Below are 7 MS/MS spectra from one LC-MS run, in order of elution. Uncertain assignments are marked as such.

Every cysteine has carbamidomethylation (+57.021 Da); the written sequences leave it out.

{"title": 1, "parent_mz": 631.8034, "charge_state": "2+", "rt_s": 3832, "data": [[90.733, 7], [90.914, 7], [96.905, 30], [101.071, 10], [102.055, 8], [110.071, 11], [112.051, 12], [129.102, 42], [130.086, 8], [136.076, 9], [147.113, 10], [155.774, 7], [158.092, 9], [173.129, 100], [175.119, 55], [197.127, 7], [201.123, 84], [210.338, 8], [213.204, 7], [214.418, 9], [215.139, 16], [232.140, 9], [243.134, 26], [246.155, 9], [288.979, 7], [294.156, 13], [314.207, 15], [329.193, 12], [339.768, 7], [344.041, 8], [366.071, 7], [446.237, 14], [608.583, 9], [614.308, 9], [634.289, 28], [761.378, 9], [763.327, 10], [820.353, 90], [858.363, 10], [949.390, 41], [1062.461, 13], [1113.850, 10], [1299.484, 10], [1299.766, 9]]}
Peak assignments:
- y1 +R, 175.119
- y2 +G, 232.140
- y8, 634.289
- y9 +E, 763.327
- y10 +G, 820.353
- y11 +E, 949.390
- b2 +SL, 201.123
- b3 +L, 314.207
- y1-17, 158.092
- a2, 173.129
- int LE-28, 215.139
- int LE, 243.134
- Imm-E, 102.055
Shortlist: {"SLLEGEGSSGGGGR": "95%"}
Precursor error: +1.9 ppm | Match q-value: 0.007 | Order not shown by the fragments: S1-L2, G7-G12

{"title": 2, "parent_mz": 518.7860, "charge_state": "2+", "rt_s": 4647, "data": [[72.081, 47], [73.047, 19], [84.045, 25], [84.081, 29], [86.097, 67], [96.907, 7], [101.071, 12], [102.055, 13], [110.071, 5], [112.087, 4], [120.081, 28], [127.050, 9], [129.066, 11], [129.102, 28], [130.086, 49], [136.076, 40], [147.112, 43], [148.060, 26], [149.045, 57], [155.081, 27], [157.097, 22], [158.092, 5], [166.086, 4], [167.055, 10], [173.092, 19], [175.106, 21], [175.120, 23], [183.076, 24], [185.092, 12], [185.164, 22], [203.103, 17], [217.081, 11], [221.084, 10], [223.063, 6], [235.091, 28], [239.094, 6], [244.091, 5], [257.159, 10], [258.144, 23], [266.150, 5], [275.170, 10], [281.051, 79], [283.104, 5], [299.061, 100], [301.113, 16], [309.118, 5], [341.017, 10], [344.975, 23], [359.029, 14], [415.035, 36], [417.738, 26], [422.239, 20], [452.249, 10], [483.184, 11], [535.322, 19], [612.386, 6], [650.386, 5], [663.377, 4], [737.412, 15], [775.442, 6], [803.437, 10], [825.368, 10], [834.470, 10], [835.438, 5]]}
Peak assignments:
- y1 +K, 147.112
- y4 +AYA, 452.249
- y6 +VV, 650.386
- y7 +S, 737.412
- y8 +P, 834.470
- y8^2, 417.738
- b2 +TT, 203.103
- y1-18, 129.102
- y1-17, 130.086
- b2-18, 185.092
- a2, 175.106
- Imm-V, 72.081
- Imm-K-17, 84.081
- Imm-Y, 136.076
Shortlist: {"TTPSVVAYAK": "75%", "another sequence or form": "25%"}

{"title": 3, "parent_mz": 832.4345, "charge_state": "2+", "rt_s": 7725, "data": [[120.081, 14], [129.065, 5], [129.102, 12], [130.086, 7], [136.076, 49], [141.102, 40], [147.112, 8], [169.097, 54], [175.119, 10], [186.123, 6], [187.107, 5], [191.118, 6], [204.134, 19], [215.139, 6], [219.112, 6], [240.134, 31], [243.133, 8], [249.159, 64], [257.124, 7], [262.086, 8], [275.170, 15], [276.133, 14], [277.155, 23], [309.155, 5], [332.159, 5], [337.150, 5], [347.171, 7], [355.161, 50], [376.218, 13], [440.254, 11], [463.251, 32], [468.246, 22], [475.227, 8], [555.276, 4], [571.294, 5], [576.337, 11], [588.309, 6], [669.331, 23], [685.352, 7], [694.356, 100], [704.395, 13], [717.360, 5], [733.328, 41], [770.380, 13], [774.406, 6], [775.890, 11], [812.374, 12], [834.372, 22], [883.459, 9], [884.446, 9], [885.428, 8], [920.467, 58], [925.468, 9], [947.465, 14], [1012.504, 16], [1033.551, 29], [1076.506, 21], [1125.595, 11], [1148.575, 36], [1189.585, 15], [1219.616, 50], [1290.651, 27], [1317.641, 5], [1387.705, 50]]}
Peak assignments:
- y1 +K, 147.112
- y2 +G, 204.134
- y3 +A, 275.170
- y4 +T, 376.218
- y5 +S, 463.251
- y6 +I, 576.337
- y7 +Q, 704.395
- y9 +SE, 920.467
- y10 +L, 1033.551
- y11 +D, 1148.575
- y12 +A, 1219.616
- y13 +A, 1290.651
- y14 +P, 1387.705
- y14^2, 694.356
- y15^2 +Y, 775.890
- b2 +IY, 277.155
- y1-18, 129.102
- y1-17, 130.086
- y2-18, 186.123
- y2-17, 187.107
- y14-18^2, 685.352
- a2, 249.159
- int AG, 129.065
- int PA-28, 141.102
- int PA, 169.097
- int PAA, 240.134
- int YPA, 332.159
- int PAAD, 355.161
- int PAADL, 468.246
- int PAADLS, 555.276
- Imm-Y, 136.076
Shortlist: {"IYPAADLSEQISTAGK": "99%"}
Precursor error: +4.8 ppm | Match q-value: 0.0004 | Order not shown by the fragments: S8-E9

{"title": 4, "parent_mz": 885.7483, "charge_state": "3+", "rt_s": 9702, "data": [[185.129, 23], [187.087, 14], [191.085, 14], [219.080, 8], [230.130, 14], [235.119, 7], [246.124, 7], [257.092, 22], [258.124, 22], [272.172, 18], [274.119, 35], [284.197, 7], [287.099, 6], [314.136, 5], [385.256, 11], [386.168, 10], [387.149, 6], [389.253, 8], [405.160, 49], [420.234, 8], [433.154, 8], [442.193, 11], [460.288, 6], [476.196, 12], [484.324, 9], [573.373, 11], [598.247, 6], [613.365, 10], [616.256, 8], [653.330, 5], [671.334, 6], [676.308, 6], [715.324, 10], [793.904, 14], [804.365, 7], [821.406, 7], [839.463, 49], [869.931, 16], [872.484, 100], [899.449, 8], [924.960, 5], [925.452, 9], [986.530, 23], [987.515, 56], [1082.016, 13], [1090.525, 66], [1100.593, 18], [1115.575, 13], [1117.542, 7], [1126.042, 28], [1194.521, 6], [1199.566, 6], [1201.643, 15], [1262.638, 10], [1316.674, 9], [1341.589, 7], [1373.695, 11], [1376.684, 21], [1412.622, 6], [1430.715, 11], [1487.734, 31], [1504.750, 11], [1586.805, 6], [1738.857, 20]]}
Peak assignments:
- y2 +PR, 272.172
- y3 +L, 385.256
- y4 +V, 484.324
- y5 +E, 613.365
- y7 +PE, 839.463
- y7^2, 420.234
- y8 +F, 986.530
- y9 +E, 1115.575
- y10 +F, 1262.638
- y11 +N, 1376.684
- y12 +Q, 1504.750
- y13^2 +H, 821.406
- y14 +P, 1738.857
- y14^2, 869.931
- y18^2, 1090.525
- y19^2 +A, 1126.042
- y20^2 +M[Oxidation], 1199.566
- b2 +AW, 258.124
- b3 +M[Oxidation], 405.160
- b4 +A, 476.196
- y15-18^2, 924.960
- y15-17^2, 925.452
- y18-17^2, 1082.016
- b3-18, 387.149
- a2, 230.130
- int M[Oxidation]A-28, 191.085
- int M[Oxidation]A, 219.080
- int PH, 235.119
- int PTD, 314.136
- int PTDQ, 442.193
- int PTDQPH, 676.308
Shortlist: {"AWM[Oxidation]APTDQPHQNFEFPEEVLPR": "98%"}
Precursor error: +0.3 ppm | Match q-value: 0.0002 | Order not shown by the fragments: A1-W2, P5-Q8, P16-E17, P21-R22

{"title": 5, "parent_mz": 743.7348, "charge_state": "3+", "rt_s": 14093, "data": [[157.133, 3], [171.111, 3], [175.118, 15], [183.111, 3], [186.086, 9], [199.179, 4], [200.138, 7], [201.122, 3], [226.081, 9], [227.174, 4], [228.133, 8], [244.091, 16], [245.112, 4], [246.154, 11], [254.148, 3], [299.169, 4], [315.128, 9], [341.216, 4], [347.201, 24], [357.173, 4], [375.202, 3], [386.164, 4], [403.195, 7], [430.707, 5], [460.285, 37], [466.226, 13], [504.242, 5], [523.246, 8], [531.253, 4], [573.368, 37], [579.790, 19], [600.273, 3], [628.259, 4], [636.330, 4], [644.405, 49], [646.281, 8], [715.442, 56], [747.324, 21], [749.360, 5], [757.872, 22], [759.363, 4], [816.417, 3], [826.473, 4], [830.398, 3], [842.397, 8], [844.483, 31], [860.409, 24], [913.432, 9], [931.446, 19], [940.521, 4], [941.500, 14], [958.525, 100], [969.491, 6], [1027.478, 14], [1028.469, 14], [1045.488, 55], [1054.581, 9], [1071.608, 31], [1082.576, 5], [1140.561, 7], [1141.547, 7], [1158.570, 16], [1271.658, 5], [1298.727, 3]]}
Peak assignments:
- y1 +R, 175.118
- y2 +A, 246.154
- y3 +T, 347.201
- y4 +L, 460.285
- y5 +I, 573.368
- y6 +A, 644.405
- y7 +A, 715.442
- y8 +E, 844.483
- y9 +N, 958.525
- y10 +L, 1071.608
- y12 +NL, 1298.727
- b4, 403.195
- b5 +T, 504.242
- b8 +GAD, 747.324
- b9 +L, 860.409
- b10 +A, 931.446
- b11 +N, 1045.488
- b12 +L, 1158.570
- b13 +L, 1271.658
- y8-18, 826.473
- y9-18, 940.521
- y9-17, 941.500
- y10-17, 1054.581
- b9-18, 842.397
- b10-18, 913.432
- b11-18, 1027.478
- b11-17, 1028.469
- b12-18, 1140.561
- b12-17, 1141.547
- a2, 171.111
- a3, 228.133
- a4, 375.202
- int AN, 186.086
- int LL-28, 199.179
- int NE-18, 226.081
- int LL, 227.174
- int NE, 244.091
- int LAN, 299.169
- int NEA, 315.128
- int NLL, 341.216
- int LNE, 357.173
- int NEAA, 386.164
- int PGFTGA, 531.253
Shortlist: {"TPGFTGADLANLLNEAAILTAR": "98%"}
Precursor error: +1.1 ppm | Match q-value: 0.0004 | Order not shown by the fragments: T1-F4, G6-D8

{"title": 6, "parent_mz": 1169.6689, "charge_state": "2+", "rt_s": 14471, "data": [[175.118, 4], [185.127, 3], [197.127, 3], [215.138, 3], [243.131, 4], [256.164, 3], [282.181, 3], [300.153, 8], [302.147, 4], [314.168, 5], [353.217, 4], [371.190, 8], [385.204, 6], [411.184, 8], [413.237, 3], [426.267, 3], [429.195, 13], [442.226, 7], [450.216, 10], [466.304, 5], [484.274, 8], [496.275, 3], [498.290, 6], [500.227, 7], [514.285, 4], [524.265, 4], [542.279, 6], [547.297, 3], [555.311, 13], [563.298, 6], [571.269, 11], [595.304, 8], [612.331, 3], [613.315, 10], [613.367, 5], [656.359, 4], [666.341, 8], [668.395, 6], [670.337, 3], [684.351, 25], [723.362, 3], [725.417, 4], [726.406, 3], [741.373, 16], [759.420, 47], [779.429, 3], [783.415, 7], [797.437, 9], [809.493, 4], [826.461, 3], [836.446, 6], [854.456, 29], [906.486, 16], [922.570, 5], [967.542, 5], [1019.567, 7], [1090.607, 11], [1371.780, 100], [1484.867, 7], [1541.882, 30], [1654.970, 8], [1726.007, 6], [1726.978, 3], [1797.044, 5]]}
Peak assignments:
- y4, 450.216
- y5 +I, 563.298
- y7 +PV, 759.420
- y8 +F, 906.486
- y9 +L, 1019.567
- y10 +A, 1090.607
- y13 +PAI, 1371.780
- y14 +I, 1484.867
- y15 +G, 1541.882
- y16 +L, 1654.970
- y17 +A, 1726.007
- y18 +A, 1797.044
- b3 +EVA, 300.153
- b4 +E, 429.195
- b5 +I, 542.279
- b6 +A, 613.315
- b7 +A, 684.351
- b8 +L, 797.437
- b9 +G, 854.456
- b10 +I, 967.542
- b4-18, 411.184
- b5-18, 524.265
- b6-18, 595.304
- b7-18, 666.341
- b8-18, 779.429
- b9-18, 836.446
- a5, 514.285
- a7, 656.359
- a9, 826.461
- int IA, 185.127
- int PV, 197.127
- int EI-28, 215.138
- int EI, 243.131
- int IAA, 256.164
- int IPA, 282.181
- int AEI, 314.168
- int PAIA, 353.217
- int AEIA, 385.204
- int VAEI, 413.237
- int PAIALF, 613.367
Shortlist: {"EVAEIAALGIPAIALFPVISESK": "99%"}
Precursor error: +1.6 ppm | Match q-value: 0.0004 | Order not shown by the fragments: E1-A3, P11-I13, P17-V18, S20-K23

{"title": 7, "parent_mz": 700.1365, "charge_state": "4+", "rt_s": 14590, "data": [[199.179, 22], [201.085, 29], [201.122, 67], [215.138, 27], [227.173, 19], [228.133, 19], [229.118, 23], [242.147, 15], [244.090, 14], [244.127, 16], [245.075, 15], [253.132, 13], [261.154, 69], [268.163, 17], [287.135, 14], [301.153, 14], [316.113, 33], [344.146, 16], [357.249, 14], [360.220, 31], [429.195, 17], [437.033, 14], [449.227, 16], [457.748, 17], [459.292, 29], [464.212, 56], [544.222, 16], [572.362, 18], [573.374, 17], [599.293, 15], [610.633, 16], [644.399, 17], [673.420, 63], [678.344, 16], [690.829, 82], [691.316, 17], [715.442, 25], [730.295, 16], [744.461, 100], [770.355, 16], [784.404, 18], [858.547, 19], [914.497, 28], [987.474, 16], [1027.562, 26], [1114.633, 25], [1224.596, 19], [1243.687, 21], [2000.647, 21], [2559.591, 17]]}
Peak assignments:
- y2 +NK, 261.154
- y3 +V, 360.220
- y4 +V, 459.292
- y5 +L, 572.362
- y6 +T, 673.420
- y7 +A, 744.461
- y11, 1114.633
- y12 +E, 1243.687
- b9, 914.497
- b10 +I, 1027.562
- y2-17, 244.127
- int QSA, 287.135
- int AED, 316.113
- int EDV, 344.146
- int IAED, 429.195
Shortlist: {"VSQQSASLLIIAEDVEGEALATLVVNK": "90%"}
Precursor error: +1.7 ppm | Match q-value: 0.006 | Order not shown by the fragments: V1-L9, I11-V15, G17-L20, N26-K27

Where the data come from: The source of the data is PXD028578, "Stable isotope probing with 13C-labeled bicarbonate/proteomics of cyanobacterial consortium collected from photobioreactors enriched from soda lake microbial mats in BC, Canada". Sample origin: Phormidium sp. OSCR. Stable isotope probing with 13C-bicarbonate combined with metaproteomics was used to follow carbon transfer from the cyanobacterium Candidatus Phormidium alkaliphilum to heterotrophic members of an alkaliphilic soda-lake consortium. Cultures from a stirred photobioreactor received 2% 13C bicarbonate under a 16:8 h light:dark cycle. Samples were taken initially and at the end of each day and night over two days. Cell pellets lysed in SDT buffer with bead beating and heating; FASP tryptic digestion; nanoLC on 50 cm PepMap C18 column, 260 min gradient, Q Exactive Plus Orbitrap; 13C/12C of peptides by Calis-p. The sample: material: cell pellet; treatment: 13C-bicarbonate (2% 13C); setting: stirred photobioreactor, 16:8 h light:dark. Peptides were generated by digestion with trypsin. The technique used to fragment the peptides was HCD.